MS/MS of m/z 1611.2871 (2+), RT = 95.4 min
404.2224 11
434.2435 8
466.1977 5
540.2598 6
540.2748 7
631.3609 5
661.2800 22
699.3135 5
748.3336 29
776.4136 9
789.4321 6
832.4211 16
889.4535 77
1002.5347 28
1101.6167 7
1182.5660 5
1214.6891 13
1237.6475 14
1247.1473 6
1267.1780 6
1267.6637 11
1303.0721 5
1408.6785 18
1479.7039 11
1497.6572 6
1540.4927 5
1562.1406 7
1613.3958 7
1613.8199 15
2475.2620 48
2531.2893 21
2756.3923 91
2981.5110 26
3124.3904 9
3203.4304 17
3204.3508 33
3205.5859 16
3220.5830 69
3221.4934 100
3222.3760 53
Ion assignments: 404.2224 [y4], 434.2435 [internal PPPAA], 466.1977 [b4], 631.3609 [y7], 748.3336 [b7], 832.4211 [y10], 889.4535 [y11], 1002.5347 [y12], 1101.6167 [y13], 1214.6891 [y14], 1237.6475 [y27++], 1408.6785 [b15], 1479.7039 [b16], 2531.2893 [y28], 2756.3923 [y30], 2981.5110 [y32]
ID: (pyro)-QEPQPQGPPPAAGAVASYDYLVIGGGSGGLASAR - 0.90
Mods: cyclisation to pyroglutamate on the N-terminus; Chemical formula: C142H217N39O47; Calculated monoisotopic mass: 3220.5789 Da; Matched intensity: 45%; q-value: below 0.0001; Protein match: Glutathione reductase, mitochondrial (GSR, P00390); Taxon: Homo sapiens

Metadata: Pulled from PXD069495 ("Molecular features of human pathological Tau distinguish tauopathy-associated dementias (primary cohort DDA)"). The origin of the sample is Homo sapiens. Sample conditions: material: cerebral cortex; clinical group: chronic traumatic encephalopathy; extract: sarkosyl-insoluble fraction. Cleavage enzyme: trypsin. Run on timsTOF Pro.